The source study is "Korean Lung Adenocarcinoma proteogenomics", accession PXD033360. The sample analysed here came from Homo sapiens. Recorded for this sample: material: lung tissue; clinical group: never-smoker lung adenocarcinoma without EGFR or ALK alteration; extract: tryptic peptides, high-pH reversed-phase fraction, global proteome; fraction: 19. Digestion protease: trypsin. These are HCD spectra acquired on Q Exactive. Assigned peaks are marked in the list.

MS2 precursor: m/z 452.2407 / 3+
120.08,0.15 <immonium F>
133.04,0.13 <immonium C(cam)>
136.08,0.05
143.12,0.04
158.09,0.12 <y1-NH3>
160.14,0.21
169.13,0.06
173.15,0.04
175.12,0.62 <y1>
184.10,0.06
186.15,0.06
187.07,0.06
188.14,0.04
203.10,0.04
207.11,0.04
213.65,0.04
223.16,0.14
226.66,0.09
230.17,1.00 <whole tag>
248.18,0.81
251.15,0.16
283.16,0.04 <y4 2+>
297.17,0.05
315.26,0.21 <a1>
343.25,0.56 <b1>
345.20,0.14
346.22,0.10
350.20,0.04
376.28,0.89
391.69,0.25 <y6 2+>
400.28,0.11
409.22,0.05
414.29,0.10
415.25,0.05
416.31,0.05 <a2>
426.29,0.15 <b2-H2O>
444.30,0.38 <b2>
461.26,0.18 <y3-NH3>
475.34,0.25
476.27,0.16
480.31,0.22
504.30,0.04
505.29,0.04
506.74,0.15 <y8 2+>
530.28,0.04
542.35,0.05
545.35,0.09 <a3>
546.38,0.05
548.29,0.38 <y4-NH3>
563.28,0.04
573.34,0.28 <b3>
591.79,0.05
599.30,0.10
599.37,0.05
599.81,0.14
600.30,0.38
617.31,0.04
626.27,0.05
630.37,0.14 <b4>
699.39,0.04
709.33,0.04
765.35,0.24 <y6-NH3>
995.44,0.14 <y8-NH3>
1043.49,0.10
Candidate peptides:
- (tmt)-LTEGC(cam)SFRR 0.99
Calculated monoisotopic mass: 1353.7026 Da; Backbone bonds with an ion: 6 of 8; Precursor neutral mass: 1353.700 Da; Residues the ladder does not order: S6-R8